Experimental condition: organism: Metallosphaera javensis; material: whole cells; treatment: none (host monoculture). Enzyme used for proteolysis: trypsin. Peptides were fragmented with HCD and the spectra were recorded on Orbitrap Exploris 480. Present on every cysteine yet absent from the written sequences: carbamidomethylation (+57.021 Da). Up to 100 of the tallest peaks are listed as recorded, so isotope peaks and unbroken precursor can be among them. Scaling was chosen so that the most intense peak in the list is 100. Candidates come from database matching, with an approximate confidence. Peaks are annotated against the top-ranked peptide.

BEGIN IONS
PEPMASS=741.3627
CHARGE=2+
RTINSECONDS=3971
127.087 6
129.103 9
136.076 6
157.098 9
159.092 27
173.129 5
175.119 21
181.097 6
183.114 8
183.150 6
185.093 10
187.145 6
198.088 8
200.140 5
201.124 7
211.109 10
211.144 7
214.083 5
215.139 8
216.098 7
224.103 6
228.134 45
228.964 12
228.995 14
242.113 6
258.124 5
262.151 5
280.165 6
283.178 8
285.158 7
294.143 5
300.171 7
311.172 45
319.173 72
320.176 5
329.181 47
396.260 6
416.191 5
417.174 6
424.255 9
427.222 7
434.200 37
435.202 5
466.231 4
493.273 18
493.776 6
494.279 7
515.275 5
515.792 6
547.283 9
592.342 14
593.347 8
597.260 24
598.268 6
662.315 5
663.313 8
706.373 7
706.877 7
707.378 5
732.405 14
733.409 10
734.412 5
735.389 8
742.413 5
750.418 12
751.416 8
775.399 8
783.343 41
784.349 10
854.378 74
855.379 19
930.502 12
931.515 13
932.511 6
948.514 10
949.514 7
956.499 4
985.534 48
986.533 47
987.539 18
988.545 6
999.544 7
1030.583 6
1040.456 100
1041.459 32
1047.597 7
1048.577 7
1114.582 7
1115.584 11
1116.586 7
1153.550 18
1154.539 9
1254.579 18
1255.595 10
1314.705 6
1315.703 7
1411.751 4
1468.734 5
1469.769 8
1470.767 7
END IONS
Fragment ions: 175.119 [y1+ +R], 262.151 [y2+ +S], 319.173 [y3+ +G], 434.200 [y4+ +N(deam)], 597.260 [y5+ +Y], 783.343 [y6+ +W], 854.378 [y7+ +A], 1040.456 [y8+ +W], 1153.550 [y9+ +L], 1254.579 [y10+ +T], 228.134 [b2+ +LN], 329.181 [b3+ +T], 416.191 [y4-H2O+], 417.174 [y4-NH3+], 211.109 [b2-NH3+], 311.172 [b3-H2O+], 424.255 [b4-H2O+], 200.140 [a2+], 187.145 [int(TL-CO)], 198.088 [int(NT-H2O)], 215.139 [int(TL)], 216.098 [int(NT)], 258.124 [int(WA)], 300.171 [int(LW)], 136.076 [immonium Y], 159.092 [immonium W], 320.176 [y3+ 13C], 435.202 [y4+ 13C], 598.268 [y5+ 13C], 784.349 [y6+ 13C], 855.379 [y7+ 13C], 1041.459 [y8+ 13C]
Candidates, best first:
  LNTLWAWYN(deam)GSR, 99%
Modified residues: deamidation on N9 | Calculated monoisotopic mass: 1480.7099 Da | Share of listed intensity explained: 55% | Bonds covered: 10 of 11 | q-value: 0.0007